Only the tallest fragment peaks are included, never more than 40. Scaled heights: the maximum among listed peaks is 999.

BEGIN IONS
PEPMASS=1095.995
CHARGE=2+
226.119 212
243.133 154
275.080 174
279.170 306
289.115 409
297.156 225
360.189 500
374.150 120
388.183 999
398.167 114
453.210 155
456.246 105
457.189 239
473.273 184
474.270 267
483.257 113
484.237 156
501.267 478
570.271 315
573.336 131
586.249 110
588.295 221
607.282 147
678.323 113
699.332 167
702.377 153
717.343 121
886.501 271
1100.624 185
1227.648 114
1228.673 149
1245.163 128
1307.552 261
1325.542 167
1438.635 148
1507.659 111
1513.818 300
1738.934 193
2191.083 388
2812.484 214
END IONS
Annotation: 279.17 is y2+, 289.12 is b3+, 360.19 is a4+, 374.15 is internal-C(cam)NV, 388.18 is b4+, 473.27 is a5+, 483.26 is b5-H2O+, 484.24 is b5-NH3+, 501.27 is b5+, 588.30 is b6+, 699.33 is b7-H2O+, 717.34 is b7+, 1325.54 is b12+, 1438.64 is b13+
Proposed sequence: SSNVLSEDQDSYLC(cam)NVTLF
Est. probability: 0.90
Modifications: carbamidomethylation on C14 | Molecular formula: C93H143N23O36S | Intensity explained: 45% | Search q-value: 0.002 | Protein match: V-type proton ATPase subunit C 1 (Atp6v1c1, Q9Z1G3) | Residues: 212-230

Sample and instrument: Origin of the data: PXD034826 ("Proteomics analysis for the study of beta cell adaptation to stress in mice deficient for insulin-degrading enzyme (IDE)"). Material from Mus musculus was analysed. Recorded for this sample: strain: NOD; material: pancreatic islets. The peptides come from proteins digested with trypsin. Measurements were performed with timsTOF as the instrument. Fragments with a clear isotope pattern were recalculated as singly charged ions.